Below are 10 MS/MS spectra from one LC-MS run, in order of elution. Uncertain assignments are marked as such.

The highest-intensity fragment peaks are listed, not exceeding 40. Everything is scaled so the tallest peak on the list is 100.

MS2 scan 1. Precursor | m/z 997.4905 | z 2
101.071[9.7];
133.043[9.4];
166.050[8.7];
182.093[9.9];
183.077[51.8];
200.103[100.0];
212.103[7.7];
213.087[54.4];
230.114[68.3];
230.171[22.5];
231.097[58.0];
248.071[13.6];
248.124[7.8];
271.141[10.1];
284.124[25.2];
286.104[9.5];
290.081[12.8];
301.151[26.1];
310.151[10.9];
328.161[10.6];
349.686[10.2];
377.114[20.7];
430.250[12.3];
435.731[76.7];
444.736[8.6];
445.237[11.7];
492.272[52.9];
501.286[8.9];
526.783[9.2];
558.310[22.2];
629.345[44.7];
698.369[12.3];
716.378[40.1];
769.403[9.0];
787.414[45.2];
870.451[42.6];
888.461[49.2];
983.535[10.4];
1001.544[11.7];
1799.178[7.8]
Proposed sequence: (tmt)-AEAGASATLSC(cam)EVAQAQT [99%]
Interpreted peaks:
| m/z | ion |
|---|---|
| 248.124 | y(2) |
| 430.250 | b(2) |
| 501.286 | b(3) |
| 558.310 | b(4) |
| 629.345 | b(5) |
| 716.378 | b(6) |
| 787.414 | b(7) |
| 888.461 | b(8) |
| 1001.544 | b(9) |
| 230.114 | y(2)-18 |
| 231.097 | y(2)-17 |
| 301.151 | y(3)-18 |
| 698.369 | b(6)-18 |
| 769.403 | b(7)-18 |
| 870.451 | b(8)-18 |
| 983.535 | b(9)-18 |
| 200.103 | int AQ |
| 248.071 | int SC(cam) |
| 271.141 | int AQA |
| 290.081 | int C(cam)E |
| 328.161 | int QAQ |
| 377.114 | int SC(cam)E |
| 101.071 | Imm-Q |
| 133.043 | Imm-C(cam) |
| 230.171 | whole tag |

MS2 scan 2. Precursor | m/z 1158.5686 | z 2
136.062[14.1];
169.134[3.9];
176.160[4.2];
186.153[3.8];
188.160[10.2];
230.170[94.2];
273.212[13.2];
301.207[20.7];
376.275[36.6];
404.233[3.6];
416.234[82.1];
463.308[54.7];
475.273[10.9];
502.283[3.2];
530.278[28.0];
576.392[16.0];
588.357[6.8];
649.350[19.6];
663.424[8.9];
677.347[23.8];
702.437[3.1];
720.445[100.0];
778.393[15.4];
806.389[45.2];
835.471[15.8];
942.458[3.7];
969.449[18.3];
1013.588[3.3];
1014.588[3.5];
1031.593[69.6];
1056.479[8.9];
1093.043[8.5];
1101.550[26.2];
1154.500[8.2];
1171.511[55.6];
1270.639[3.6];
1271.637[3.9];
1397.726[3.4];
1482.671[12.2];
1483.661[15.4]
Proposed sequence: (tmt)-ADNFEYSDPVDGSISK(tmt)N [99%]
Interpreted peaks:
| m/z | ion |
|---|---|
| 301.207 | b(1) |
| 416.234 | b(2) |
| 530.278 | b(3) |
| 677.347 | b(4) |
| 806.389 | b(5) |
| 969.449 | b(6) |
| 1056.479 | b(7) |
| 1171.511 | b(8) |
| 1482.671 | b(11) |
| 942.458 | y(15)-17(2+) |
| 273.212 | a(1) |
| 502.283 | a(3) |
| 649.350 | a(4) |
| 778.393 | a(5) |
| 230.170 | whole tag |

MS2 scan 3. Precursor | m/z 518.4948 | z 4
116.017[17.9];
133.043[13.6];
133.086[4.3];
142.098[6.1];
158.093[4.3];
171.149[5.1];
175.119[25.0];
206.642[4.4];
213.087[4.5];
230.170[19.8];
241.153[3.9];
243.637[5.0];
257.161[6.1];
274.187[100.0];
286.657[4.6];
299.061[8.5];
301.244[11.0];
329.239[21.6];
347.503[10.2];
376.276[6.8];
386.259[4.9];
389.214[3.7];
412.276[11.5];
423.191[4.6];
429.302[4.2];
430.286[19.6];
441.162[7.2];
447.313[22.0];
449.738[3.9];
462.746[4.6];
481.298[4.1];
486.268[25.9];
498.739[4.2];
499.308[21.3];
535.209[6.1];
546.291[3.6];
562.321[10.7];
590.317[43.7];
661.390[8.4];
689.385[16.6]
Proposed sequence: (tmt)-VTC(cam)VVVDVSEDDPDVR with a calcium ion in place of two protons (+37.947 Da) (unlocalised) [90%]
Interpreted peaks:
| m/z | ion |
|---|---|
| 175.119 | y(1) |
| 274.187 | y(2) |
| 389.214 | y(3) |
| 486.268 | y(4) |
| 243.637 | y(4)(2+) |
| 535.209 | y(9)(2+) |
| 329.239 | b(1) |
| 430.286 | b(2) |
| 590.317 | b(3) |
| 689.385 | b(4) |
| 158.093 | y(1)-17 |
| 257.161 | y(2)-17 |
| 412.276 | b(2)-18 |
| 301.244 | a(1) |
| 562.321 | a(3) |
| 661.390 | a(4) |
| 213.087 | int DP |
| 133.043 | Imm-C(cam) |
| 230.170 | whole tag |

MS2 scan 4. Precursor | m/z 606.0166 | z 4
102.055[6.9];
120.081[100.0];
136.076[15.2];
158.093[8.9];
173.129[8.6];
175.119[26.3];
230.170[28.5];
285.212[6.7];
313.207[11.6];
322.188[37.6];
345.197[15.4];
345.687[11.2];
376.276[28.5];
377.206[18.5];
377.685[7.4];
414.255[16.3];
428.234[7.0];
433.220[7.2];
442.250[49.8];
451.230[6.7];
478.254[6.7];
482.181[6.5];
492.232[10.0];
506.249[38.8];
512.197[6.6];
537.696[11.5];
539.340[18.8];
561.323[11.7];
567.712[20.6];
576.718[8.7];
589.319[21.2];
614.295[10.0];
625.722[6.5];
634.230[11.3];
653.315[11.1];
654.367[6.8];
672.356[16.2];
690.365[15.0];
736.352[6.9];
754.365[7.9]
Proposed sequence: (tmt)-M(ox)EFTVTSLDENQEYEFR, carrying a calcium ion in place of two protons (+37.947 Da) at an undetermined site [90%]
Interpreted peaks:
| m/z | ion |
|---|---|
| 175.119 | y(1) |
| 322.188 | y(2) |
| 451.230 | y(3) |
| 614.295 | y(4) |
| 512.197 | y(7)(2+) |
| 576.718 | y(8)(2+) |
| 634.230 | y(9)(2+) |
| 377.206 | b(1) |
| 506.249 | b(2) |
| 653.315 | b(3) |
| 754.365 | b(4) |
| 158.093 | y(1)-17 |
| 433.220 | y(3)-18 |
| 567.712 | y(8)-18(2+) |
| 625.722 | y(9)-17(2+) |
| 442.250 | b(2)-64 |
| 589.319 | b(3)-64 |
| 690.365 | b(4)-64 |
| 736.352 | b(4)-18 |
| 478.254 | a(2) |
| 102.055 | Imm-E |
| 120.081 | Imm-F |
| 136.076 | Imm-Y |
| 230.170 | whole tag |

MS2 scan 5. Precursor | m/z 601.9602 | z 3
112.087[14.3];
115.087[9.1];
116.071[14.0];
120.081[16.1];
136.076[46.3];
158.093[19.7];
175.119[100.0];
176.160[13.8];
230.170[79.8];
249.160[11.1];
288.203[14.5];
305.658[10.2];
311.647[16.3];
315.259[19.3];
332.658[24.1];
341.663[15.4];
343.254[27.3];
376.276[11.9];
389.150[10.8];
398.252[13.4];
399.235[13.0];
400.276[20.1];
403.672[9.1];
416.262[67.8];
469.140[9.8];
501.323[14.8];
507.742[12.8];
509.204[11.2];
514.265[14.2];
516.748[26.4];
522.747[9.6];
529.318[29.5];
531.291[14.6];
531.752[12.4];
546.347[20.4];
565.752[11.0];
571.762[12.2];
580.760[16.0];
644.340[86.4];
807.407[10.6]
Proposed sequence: (tmt)-IGEDYISDLDQLR and a calcium ion in place of two protons (+37.947 Da), position not fixed by the fragments [90%]
Interpreted peaks:
| m/z | ion |
|---|---|
| 175.119 | y(1) |
| 288.203 | y(2) |
| 416.262 | y(3) |
| 531.291 | y(4) |
| 343.254 | b(1) |
| 400.276 | b(2) |
| 529.318 | b(3) |
| 644.340 | b(4) |
| 807.407 | b(5) |
| 158.093 | y(1)-17 |
| 398.252 | y(3)-18 |
| 399.235 | y(3)-17 |
| 514.265 | y(4)-17 |
| 571.762 | y(9)-18(2+) |
| 315.259 | a(1) |
| 501.323 | a(3) |
| 112.087 | Imm-R-17 |
| 136.076 | Imm-Y |
| 230.170 | whole tag |

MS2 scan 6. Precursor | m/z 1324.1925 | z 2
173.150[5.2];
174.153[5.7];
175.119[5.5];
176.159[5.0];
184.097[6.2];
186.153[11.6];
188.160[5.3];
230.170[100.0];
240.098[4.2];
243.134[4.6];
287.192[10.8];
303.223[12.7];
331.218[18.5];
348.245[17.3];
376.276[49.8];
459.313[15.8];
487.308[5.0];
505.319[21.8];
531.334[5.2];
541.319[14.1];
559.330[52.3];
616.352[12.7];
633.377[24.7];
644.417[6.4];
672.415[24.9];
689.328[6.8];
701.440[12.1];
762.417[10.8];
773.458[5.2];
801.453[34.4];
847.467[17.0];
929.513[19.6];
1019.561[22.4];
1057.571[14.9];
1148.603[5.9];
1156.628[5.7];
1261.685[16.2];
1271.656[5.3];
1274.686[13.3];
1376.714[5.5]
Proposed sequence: (tmt)-TK(succ)LEQQVDDLEGSLEQEK(tmt) [90%]
Interpreted peaks:
| m/z | ion |
|---|---|
| 376.276 | y(1) |
| 505.319 | y(2) |
| 633.377 | y(3) |
| 762.417 | y(4) |
| 1019.561 | y(7) |
| 1148.603 | y(8) |
| 1261.685 | y(9) |
| 1376.714 | y(10) |
| 331.218 | b(1) |
| 559.330 | b(2) |
| 672.415 | b(3) |
| 801.453 | b(4) |
| 929.513 | b(5) |
| 1057.571 | b(6) |
| 1156.628 | b(7) |
| 1271.656 | b(8) |
| 487.308 | y(2)-18 |
| 616.352 | y(3)-17 |
| 541.319 | b(2)-18 |
| 303.223 | a(1) |
| 531.334 | a(2) |
| 644.417 | a(3) |
| 773.458 | a(4) |
| 243.134 | int LE |
| 230.170 | whole tag |

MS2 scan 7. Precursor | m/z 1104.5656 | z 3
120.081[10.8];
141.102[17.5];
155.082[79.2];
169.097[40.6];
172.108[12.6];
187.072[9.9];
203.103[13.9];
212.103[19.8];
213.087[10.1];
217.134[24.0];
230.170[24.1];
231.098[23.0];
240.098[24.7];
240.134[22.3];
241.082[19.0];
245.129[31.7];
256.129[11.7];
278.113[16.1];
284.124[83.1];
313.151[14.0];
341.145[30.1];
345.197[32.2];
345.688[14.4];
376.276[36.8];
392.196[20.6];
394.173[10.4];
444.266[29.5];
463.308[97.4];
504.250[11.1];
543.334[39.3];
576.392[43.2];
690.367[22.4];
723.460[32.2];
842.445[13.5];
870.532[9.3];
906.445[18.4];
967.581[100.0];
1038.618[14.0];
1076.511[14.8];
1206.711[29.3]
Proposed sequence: (tmt)-DVVM(ox)TDTSITEEQAGPGEPAAPFFISK(tmt) [99%]
Interpreted peaks:
| m/z | ion |
|---|---|
| 376.276 | y(1) |
| 463.308 | y(2) |
| 576.392 | y(3) |
| 723.460 | y(4) |
| 870.532 | y(5) |
| 967.581 | y(6) |
| 1038.618 | y(7) |
| 1206.711 | y(9) |
| 345.197 | b(1) |
| 444.266 | b(2) |
| 543.334 | b(3) |
| 690.367 | b(4) |
| 906.445 | b(6) |
| 842.445 | b(6)-64 |
| 1076.511 | b(8)-18 |
| 141.102 | int PA-28 |
| 155.082 | int GP |
| 169.097 | int PA |
| 187.072 | int GE |
| 203.103 | int TE-28 |
| 212.103 | int GPG |
| 213.087 | int TE-18 |
| 217.134 | int PF-28 |
| 231.098 | int TE |
| 240.134 | int PAA |
| 245.129 | int PF |
| 284.124 | int PGE |
| 341.145 | int GPGE |
| 392.196 | int PFF |
| 120.081 | Imm-F |
| 230.170 | whole tag |

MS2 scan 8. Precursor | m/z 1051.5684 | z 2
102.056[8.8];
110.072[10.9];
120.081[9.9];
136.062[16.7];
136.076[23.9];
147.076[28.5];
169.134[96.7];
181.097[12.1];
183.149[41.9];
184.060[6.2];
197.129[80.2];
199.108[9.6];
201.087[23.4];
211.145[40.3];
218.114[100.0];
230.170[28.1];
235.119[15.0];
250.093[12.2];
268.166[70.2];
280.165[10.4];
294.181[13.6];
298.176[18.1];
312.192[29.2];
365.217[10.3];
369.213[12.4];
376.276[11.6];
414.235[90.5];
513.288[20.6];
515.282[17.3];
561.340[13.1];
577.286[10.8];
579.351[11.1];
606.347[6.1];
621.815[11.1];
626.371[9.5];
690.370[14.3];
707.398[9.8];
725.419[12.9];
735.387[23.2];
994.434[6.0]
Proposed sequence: (tmt)-M(ox)AEILSGTETVPLTPVAQ [85%]; else other [15%]
Interpreted peaks:
| m/z | ion |
|---|---|
| 147.076 | y(1) |
| 218.114 | y(2) |
| 414.235 | y(4) |
| 515.282 | y(5) |
| 725.419 | y(7) |
| 577.286 | b(3) |
| 690.370 | b(4) |
| 201.087 | y(2)-17 |
| 513.288 | b(3)-64 |
| 626.371 | b(4)-64 |
| 268.166 | int PVA |
| 280.165 | int TVP-18 |
| 294.181 | int PLT-18 |
| 298.176 | int TVP |
| 312.192 | int PLT |
| 369.213 | int TPVA |
| 579.351 | int PLTPVA |
| 102.056 | Imm-E |
| 230.170 | whole tag |

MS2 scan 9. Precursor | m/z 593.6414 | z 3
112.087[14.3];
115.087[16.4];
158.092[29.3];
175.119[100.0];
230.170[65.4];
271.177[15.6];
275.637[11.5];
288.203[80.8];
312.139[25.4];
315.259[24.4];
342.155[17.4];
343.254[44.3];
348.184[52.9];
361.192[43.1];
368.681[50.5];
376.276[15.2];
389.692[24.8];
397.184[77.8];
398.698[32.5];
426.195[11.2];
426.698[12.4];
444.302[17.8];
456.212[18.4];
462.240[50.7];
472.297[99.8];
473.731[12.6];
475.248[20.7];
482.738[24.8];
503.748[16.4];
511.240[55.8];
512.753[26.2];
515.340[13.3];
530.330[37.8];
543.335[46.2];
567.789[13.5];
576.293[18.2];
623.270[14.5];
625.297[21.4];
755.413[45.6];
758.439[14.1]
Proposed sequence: (tmt)-LEAPDIDLDLELR plus a calcium ion in place of two protons (+37.947 Da), site not determined [90%]
Interpreted peaks:
| m/z | ion |
|---|---|
| 175.119 | y(1) |
| 288.203 | y(2) |
| 530.330 | y(4) |
| 758.439 | y(6) |
| 456.212 | y(7)(2+) |
| 512.753 | y(8)(2+) |
| 343.254 | b(1) |
| 472.297 | b(2) |
| 543.335 | b(3) |
| 755.413 | b(5) |
| 158.092 | y(1)-17 |
| 271.177 | y(2)-17 |
| 503.748 | y(8)-18(2+) |
| 315.259 | a(1) |
| 444.302 | a(2) |
| 515.340 | a(3) |
| 112.087 | Imm-R-17 |
| 230.170 | whole tag |

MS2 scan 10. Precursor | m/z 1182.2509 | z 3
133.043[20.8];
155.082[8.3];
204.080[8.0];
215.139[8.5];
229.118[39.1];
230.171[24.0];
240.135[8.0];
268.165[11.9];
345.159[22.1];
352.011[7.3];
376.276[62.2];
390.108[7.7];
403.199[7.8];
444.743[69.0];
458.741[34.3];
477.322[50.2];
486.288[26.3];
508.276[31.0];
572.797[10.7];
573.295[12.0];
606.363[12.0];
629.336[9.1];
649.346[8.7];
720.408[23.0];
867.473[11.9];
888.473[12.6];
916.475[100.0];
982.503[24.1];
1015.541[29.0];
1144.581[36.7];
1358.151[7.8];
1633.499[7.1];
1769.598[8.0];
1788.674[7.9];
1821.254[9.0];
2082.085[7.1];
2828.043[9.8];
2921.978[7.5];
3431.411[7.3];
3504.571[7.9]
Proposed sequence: (tmt)-AGQYD(-h2o)GLVELATIC(cam)ALC(cam)NDSSLDFNETK(tmt) [40%]; else other [60%]
Interpreted peaks:
| m/z | ion |
|---|---|
| 376.276 | y(1) |
| 477.322 | y(2) |
| 606.363 | y(3) |
| 720.408 | y(4) |
| 867.473 | y(5) |
| 982.503 | y(6) |
| 486.288 | b(3) |
| 649.346 | b(4) |
| 916.475 | b(7) |
| 1015.541 | b(8) |
| 1144.581 | b(9) |
| 888.473 | a(7) |
| 215.139 | int TI |
| 229.118 | int VE |
| 345.159 | int IC(cam)A |
| 390.108 | int C(cam)ND |
| 133.043 | Imm-C(cam) |
| 230.171 | whole tag |

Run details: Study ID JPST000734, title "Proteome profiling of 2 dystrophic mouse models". The specimen is from Mus musculus. Experimental condition: strain: C57BL/6 background; material: tibialis anterior muscle; health: mixed: healthy and Duchenne muscular dystrophy models; time: 16 weeks of age; multiplexed genotypes: wild type, mdx, mdx52 (3 mice each); fraction: IEF fraction 01. Cleaved with trypsin. Instrument used: Q Exactive. Fragmentation used: HCD.